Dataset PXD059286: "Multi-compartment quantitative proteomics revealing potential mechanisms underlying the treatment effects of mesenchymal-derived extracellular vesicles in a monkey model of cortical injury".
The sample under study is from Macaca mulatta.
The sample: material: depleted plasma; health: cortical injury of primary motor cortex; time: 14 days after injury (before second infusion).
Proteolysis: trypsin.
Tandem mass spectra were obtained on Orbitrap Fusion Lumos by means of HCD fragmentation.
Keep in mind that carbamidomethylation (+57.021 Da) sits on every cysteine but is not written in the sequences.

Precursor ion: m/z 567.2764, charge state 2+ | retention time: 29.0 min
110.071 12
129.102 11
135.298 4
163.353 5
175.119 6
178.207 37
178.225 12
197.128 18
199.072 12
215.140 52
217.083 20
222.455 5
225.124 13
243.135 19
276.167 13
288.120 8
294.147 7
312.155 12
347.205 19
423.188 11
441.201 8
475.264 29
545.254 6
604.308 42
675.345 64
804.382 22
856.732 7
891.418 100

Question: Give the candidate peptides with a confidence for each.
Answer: ELSEAEQATR [99%]

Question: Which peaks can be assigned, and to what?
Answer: 175.12 [y1], 276.17 [y2], 347.21 [y3], 475.26 [y4], 604.31 [y5], 675.35 [y6], 804.38 [y7], 891.42 [y8], 243.14 [b2], 294.15 [y5-NH3^2+], 225.12 [b2-H2O], 312.16 [b3-H2O], 441.20 [b4-H2O], 215.14 [a2], 199.07 [internal SE-H2O], 217.08 [internal SE], 288.12 [internal SEA]